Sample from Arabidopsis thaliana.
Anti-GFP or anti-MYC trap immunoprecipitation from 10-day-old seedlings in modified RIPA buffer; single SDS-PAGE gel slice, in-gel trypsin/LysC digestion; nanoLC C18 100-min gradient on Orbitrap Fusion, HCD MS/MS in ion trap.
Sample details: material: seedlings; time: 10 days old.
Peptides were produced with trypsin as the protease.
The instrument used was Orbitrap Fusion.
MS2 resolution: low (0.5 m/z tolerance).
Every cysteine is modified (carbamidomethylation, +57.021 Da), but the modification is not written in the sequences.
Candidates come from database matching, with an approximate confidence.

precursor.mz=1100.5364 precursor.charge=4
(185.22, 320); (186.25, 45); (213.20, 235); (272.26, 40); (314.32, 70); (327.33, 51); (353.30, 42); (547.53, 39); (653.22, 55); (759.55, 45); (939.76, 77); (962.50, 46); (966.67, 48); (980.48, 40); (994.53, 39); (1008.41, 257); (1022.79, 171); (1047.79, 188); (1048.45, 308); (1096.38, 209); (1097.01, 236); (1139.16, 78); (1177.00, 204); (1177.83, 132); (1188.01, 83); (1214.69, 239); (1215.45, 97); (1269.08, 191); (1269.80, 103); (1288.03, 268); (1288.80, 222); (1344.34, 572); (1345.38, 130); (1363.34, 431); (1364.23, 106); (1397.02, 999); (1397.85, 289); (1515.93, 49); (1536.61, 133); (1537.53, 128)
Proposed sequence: IVTGPAGYILEDVPHFSDDFPDHPTYPNPLQDNAAYSVVK
ID confidence: very likely, 90%
Modifications: none
Error: +1.0 ppm
Matched intensity: 30%
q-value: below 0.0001
Residues the ladder does not order: I1-V2, G4-A6, G7-Y8, E11-V13, P14-Y26, P29-Q31, D32-K40
Ions assigned: 185.22 a2, 213.20 b2, 314.32 b3, 327.33 y3-H2O, 353.30 b4-H2O, 653.22 y12++, 759.55 b8, 962.50 b26+++, 966.67 y9, 994.53 b27+++, 1139.16 y30+++, 1177.00 y31+++, 1214.69 y32+++, 1269.08 b35+++ or y33+++, 1288.03 y34+++, 1515.93 y14, 1536.61 y27++